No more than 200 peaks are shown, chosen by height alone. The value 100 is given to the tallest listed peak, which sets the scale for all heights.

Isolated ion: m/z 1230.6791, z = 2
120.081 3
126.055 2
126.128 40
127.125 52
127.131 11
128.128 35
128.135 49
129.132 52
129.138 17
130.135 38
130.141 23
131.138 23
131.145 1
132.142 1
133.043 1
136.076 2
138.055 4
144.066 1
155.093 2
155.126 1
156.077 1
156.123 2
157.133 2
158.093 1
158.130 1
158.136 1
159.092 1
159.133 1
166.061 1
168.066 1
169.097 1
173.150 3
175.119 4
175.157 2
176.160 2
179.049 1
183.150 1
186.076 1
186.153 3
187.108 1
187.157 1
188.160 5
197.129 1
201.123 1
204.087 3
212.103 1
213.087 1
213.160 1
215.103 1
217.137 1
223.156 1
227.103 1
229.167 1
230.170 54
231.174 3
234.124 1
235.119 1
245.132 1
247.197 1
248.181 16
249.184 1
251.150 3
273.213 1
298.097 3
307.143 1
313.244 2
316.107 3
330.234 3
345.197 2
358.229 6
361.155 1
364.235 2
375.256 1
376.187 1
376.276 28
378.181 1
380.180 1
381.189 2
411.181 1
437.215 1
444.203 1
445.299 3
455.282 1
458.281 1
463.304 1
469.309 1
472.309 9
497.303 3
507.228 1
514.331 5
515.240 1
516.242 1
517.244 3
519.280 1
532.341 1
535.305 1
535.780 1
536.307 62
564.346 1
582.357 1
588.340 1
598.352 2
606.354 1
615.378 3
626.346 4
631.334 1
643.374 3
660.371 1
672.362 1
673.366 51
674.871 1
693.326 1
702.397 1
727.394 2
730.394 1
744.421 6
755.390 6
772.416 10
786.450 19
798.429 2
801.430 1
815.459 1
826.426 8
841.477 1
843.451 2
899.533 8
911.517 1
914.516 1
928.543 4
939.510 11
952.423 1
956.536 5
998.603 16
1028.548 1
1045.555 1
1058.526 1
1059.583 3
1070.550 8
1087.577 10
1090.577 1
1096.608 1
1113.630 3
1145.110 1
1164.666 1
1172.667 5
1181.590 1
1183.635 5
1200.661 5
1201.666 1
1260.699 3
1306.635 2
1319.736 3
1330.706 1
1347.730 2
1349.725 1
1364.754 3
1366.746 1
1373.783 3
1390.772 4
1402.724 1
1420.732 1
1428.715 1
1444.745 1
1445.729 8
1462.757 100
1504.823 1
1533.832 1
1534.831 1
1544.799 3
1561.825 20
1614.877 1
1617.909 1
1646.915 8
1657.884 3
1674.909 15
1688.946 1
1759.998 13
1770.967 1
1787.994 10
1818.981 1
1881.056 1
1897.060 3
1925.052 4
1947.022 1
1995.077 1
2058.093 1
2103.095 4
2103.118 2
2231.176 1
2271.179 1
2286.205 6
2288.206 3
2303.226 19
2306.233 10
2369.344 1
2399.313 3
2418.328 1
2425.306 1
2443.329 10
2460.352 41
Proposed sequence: (+229.16)-QRQ(+0.98)EALMLFDVLIHC(+57.02)K(+229.16)
Estimated probability: 99%
Calculated monoisotopic mass: 2459.3435 Da
Precursor error: +0.1 ppm
Backbone bonds with an ion: 15 of 15
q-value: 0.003
Precursor neutral mass: 2459.344 Da
Order not shown by the fragments: none
Marked peaks:
120.081 Imm-F
126.128 reporter ion
127.125 reporter ion
127.131 reporter ion
128.128 reporter ion
128.135 reporter ion
129.132 reporter ion
129.138 reporter ion
130.135 reporter ion
130.141 reporter ion
131.138 reporter ion
131.145 reporter ion
132.142 reporter ion isotope
133.043 Imm-C(cam)
187.108 internal-DV-CO
213.160 internal-VL
215.103 internal-DV
217.137 internal-LM-CO
223.156 internal-IH-CO
230.170 whole tag
231.174 whole tag isotope
245.132 internal-LM
251.150 internal-IH
298.097 internal-HC(+57.02)
330.234 a1+
358.229 b1+
364.235 internal-LIH
376.187 internal-LFD
376.276 y1+
411.181 internal-IHC(+57.02)
463.304 internal-VLIH
497.303 b2-NH3+
507.228 internal-MLFD
514.331 b2+
519.280 y2-NH3+
536.307 y2+
615.378 a3+
626.346 b3-NH3+
643.374 b3+
673.366 y3+
744.421 a4+
755.390 b4-NH3+
772.416 b4+
786.450 y4+
815.459 a5+
826.426 b5-NH3+
843.451 b5+
899.533 y5+
928.543 a6+
939.510 b6-NH3+
956.536 b6+
998.603 y6+
1059.583 a7+
1070.550 b7-NH3+
1087.577 b7+
1096.608 y7-NH3+
1113.630 y7+
1172.667 a8+
1183.635 b8-NH3+
1200.661 b8+
1201.666 b8+ isotope
1260.699 y8+
1319.736 a9+
1330.706 b9-NH3+
1347.730 b9+
1373.783 y9+
1444.745 b10-H2O+
1445.729 b10-NH3+
1462.757 b10+
1504.823 y10+
1533.832 a11+
1534.831 a11+ isotope
1544.799 b11-NH3+
1561.825 b11+
1617.909 y11+
1646.915 a12+
1657.884 b12-NH3+
1674.909 b12+
1688.946 y12+
1759.998 a13+
1770.967 b13-NH3+
1787.994 b13+
1897.060 a14+
1925.052 b14+
1947.022 y14+
2103.118 y15+
2460.352 prec+

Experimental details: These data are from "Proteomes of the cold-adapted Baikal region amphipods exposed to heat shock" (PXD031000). Recorded for this sample: organism: Gammarus lacustris; material: whole body; mixed conditions: heat shock (24.6 °C, 24 h), control 6 °C before and after exposition, pooled reference. Proteins were proteolysed with trypsin. Measured on Q Exactive. The peak lists were processed by MaxQuant, which moves fragments of known charge to their 1+ m/z.